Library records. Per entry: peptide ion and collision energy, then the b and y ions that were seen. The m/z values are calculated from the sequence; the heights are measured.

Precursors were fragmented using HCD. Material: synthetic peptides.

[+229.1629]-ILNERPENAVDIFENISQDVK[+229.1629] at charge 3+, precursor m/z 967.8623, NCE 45
343.254; 0.59 (b1)
376.276; 0.64 (y1)
428.266; 0.08 (b5++)
456.338; 0.24 (b2)
475.344; 0.67 (y2)
541.314; 0.08 (b7++)
570.381; 0.15 (b3)
590.371; 0.19 (y3)
598.335; 0.12 (b8++)
633.854; 0.09 (b9++)
683.388; 0.09 (b10++)
699.424; 0.21 (b4)
718.430; 0.09 (y4)
740.901; 1.00 (b11++)
797.444; 0.16 (b12++)
805.462; 0.23 (y5)
855.525; 0.06 (b5)
870.978; 0.06 (b13++)
918.546; 0.06 (y6)
935.499; 0.05 (b14++)
992.521; 0.04 (b15++)
1032.589; 0.03 (y7)
1195.663; 0.05 (b8)
1480.796; 0.16 (b11)
1593.880; 0.04 (b12)

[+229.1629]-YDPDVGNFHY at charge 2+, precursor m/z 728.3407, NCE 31
319.140; 0.88 (y2)
393.234; 0.15 (b1)
466.208; 0.11 (y3)
508.260; 1.00 (b2)
580.251; 0.03 (y4)
605.313; 0.02 (b3)
637.273; 0.07 (y5)
637.804; 0.21 (b9++)
720.340; 0.57 (b4)
736.341; 0.12 (y6)
819.409; 0.14 (b5)
876.430; 0.16 (b6)
948.421; 0.15 (y8)
990.473; 0.51 (b7)
1137.541; 0.49 (b8)

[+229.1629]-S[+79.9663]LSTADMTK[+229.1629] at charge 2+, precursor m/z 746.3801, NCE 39
376.276; 0.87 (y1)
397.169; 0.37 (b1)
477.323; 0.58 (y2)
608.364; 1.00 (y3)
723.391; 0.30 (y4)
794.428; 0.25 (y5)
884.396; 0.04 (b6)
895.476; 0.16 (y6)
982.508; 0.24 (y7)
1095.592; 0.10 (y8)

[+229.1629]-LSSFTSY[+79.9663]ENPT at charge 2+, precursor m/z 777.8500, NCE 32
217.118; 1.00 (y2)
331.161; 0.05 (y3)
343.254; 0.06 (b1)
430.286; 0.05 (b2)
517.318; 0.07 (b3)
664.387; 0.15 (b4)
765.434; 0.23 (b5)
852.466; 0.13 (b6)
1095.496; 0.06 (b7)
1224.539; 0.18 (b8)
1338.582; 0.34 (b9)

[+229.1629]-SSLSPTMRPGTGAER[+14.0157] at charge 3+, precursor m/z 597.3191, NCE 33
189.135; 0.81 (y1)
317.202; 0.10 (b1)
351.182; 0.23 (y7++)
389.214; 0.03 (y3)
404.234; 0.08 (b2)
429.233; 0.04 (y8++)
446.236; 0.09 (y4)
494.753; 0.05 (y9++)
517.318; 0.16 (b3)
545.300; 0.78 (b8++)
547.283; 0.07 (y5)
593.803; 0.15 (y11++)
604.350; 0.49 (b4)
637.320; 0.10 (y12++)
693.862; 0.10 (y13++)
701.358; 1.00 (y7)
736.890; 0.18 (b13++)
737.378; 0.26 (y14++)
801.411; 0.85 (b14++)
802.451; 0.22 (b6)
933.491; 0.05 (b7)

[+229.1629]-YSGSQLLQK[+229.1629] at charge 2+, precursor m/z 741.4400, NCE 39
376.276; 1.00 (y1)
393.234; 0.64 (b1)
480.266; 0.32 (b2)
504.334; 0.71 (y2)
537.287; 0.19 (b3)
617.418; 0.49 (y3)
624.319; 0.27 (b4)
730.502; 0.24 (y4)
752.378; 0.76 (b5)
858.561; 0.07 (y5)
865.462; 0.51 (b6)
945.593; 0.04 (y6)
978.546; 0.24 (b7)
1002.615; 0.08 (y7)
1089.646; 0.17 (y8)
1106.604; 0.11 (b8)

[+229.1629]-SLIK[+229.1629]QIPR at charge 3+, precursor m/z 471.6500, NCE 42
175.119; 0.37 (y1)
272.172; 0.44 (y2)
317.202; 0.26 (b1)
385.256; 0.11 (y3)
430.286; 0.55 (b2)
435.790; 0.08 (y5++)
450.818; 1.00 (b4++)
492.332; 0.05 (y6++)
513.314; 0.12 (y4)
514.847; 0.78 (b5++)
543.370; 0.33 (b3)
548.874; 0.12 (y7++)
571.389; 0.16 (b6++)
870.572; 0.15 (y5)
983.656; 0.04 (y6)

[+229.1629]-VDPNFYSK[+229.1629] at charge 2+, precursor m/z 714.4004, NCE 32
329.239; 0.18 (b1)
376.276; 0.14 (y1)
444.266; 1.00 (b2)
463.308; 0.13 (y2)
541.318; 0.01 (b3)
626.371; 0.09 (y3)
655.361; 0.03 (b4)
773.440; 0.04 (y4)
802.430; 0.04 (b5)
887.482; 0.02 (y5)
965.493; 0.03 (b6)
984.535; 0.54 (y6)
1052.525; 0.02 (b7)
1099.562; 0.09 (y7)

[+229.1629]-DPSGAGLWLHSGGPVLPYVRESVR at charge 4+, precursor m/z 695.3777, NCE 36
175.119; 0.12 (y1)
345.197; 0.13 (b1)
361.219; 0.04 (y3)
490.262; 0.02 (y4)
503.277; 0.04 (y8++)
529.282; 0.01 (b3)
551.634; 0.16 (y15+++)
559.819; 0.02 (y9++)
586.303; 0.05 (b4)
589.328; 0.02 (y16+++)
632.338; 0.05 (b10++)
646.363; 0.02 (y5)
651.355; 0.02 (y17+++)
657.341; 0.06 (b5)
657.880; 0.05 (y11++)
675.854; 0.04 (b11++)
686.391; 0.10 (y12++)
714.362; 0.30 (b6)
714.902; 0.32 (y13++)
732.875; 0.07 (b13++)
745.432; 0.02 (y6)
758.418; 0.73 (y14++)
812.104; 0.02 (y23+++)
826.947; 0.52 (y15++)
827.446; 1.00 (b7)
830.936; 0.04 (b15++)
883.489; 0.15 (y16++)
887.478; 0.02 (b16++)
976.529; 0.06 (y17++)
1005.548; 0.05 (y8)
1013.525; 0.25 (b8)
1061.581; 0.01 (y19++)
1125.611; 0.01 (y21++)
1126.609; 0.19 (b9)

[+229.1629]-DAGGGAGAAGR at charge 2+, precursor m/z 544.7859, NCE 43
175.119; 0.55 (y1)
232.140; 0.10 (y2)
345.197; 0.41 (b1)
416.234; 0.15 (b2)
559.295; 0.10 (y7)
587.299; 0.36 (b5)
616.316; 0.08 (y8)
658.336; 0.19 (b6)
673.338; 0.20 (y9)
715.357; 0.67 (b7)
744.375; 1.00 (y10)
786.394; 0.40 (b8)
857.431; 0.13 (b9)
914.453; 0.15 (b10)

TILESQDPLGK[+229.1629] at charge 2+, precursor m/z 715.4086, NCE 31
215.139; 0.27 (b2)
328.223; 0.10 (b3)
376.276; 0.11 (y1)
433.297; 0.21 (y2)
457.266; 0.08 (b4)
546.381; 0.05 (y3)
608.343; 0.02 (y9++)
643.434; 1.00 (y4)
672.356; 0.02 (b6)
758.461; 0.25 (y5)
787.383; 0.02 (b7)
886.520; 0.10 (y6)
973.552; 0.21 (y7)
1102.594; 0.11 (y8)
1215.678; 0.06 (y9)

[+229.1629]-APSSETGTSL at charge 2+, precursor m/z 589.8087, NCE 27
132.102; 0.14 (y1)
219.134; 1.00 (y2)
301.207; 0.12 (b1)
320.182; 0.12 (y3)
478.251; 0.12 (y5)
485.292; 0.06 (b3)
701.367; 0.78 (b5)
802.414; 0.61 (b6)
859.436; 0.56 (b7)
960.484; 0.79 (b8)
1047.516; 0.07 (b9)

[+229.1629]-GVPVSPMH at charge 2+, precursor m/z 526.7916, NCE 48
156.077; 1.00 (y1)
287.117; 0.07 (y2)
287.192; 0.41 (b1)
384.170; 0.04 (y3)
386.260; 0.96 (b2)
471.202; 0.02 (y4)
483.313; 0.09 (b3)
582.381; 0.20 (b4)
669.413; 0.13 (b5)

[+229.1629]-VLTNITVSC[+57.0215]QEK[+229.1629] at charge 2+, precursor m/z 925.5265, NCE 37
329.239; 0.66 (b1)
376.276; 1.00 (y1)
442.323; 0.32 (b2)
505.318; 0.33 (y2)
543.370; 0.27 (b3)
633.377; 0.12 (y3)
657.413; 0.41 (b4)
770.497; 0.18 (b5)
793.408; 0.15 (y4)
871.545; 0.17 (b6)
880.440; 0.38 (y5)
970.613; 0.09 (b7)
979.508; 0.14 (y6)
1057.646; 0.04 (b8)
1080.556; 0.23 (y7)
1193.640; 0.07 (y8)
1307.683; 0.08 (y9)
1408.730; 0.10 (y10)
1474.777; 0.05 (b11)
1521.814; 0.07 (y11)